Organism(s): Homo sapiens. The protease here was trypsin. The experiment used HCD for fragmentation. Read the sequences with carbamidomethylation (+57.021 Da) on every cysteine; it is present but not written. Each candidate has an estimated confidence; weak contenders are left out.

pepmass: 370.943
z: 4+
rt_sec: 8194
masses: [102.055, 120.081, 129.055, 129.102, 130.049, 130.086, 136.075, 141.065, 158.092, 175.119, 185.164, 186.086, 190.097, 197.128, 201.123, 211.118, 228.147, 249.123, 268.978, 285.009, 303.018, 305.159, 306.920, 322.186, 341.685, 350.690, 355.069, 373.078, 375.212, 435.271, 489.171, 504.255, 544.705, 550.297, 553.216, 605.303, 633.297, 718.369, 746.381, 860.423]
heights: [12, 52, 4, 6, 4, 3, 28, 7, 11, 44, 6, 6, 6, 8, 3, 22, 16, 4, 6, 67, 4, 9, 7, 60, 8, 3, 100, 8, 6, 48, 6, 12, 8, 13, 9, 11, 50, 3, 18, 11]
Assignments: y1 +R at 175.119 | y2 +F at 322.186 | y3 +L at 435.271 | y4 +D at 550.297 | b2 +AR at 228.147 | b3 +F at 375.212 | b4 +E at 504.255 | b5 +E at 633.297 | b6 +L at 746.381 | b7 +N at 860.423 | y1-NH3 at 158.092 | y2-NH3 at 305.159 | b2-NH3 at 211.118 | a5 at 605.303 | int(NA) at 186.086 | imm(E) at 102.055 | imm(F) at 120.081
Ranking:
1) ARFEELNADLFR - 99%
Molecular formula: C66H101N19O20
Monoisotopic mass: 1479.7470 Da
Matched intensity: 57%
Bonds covered: 10 of 11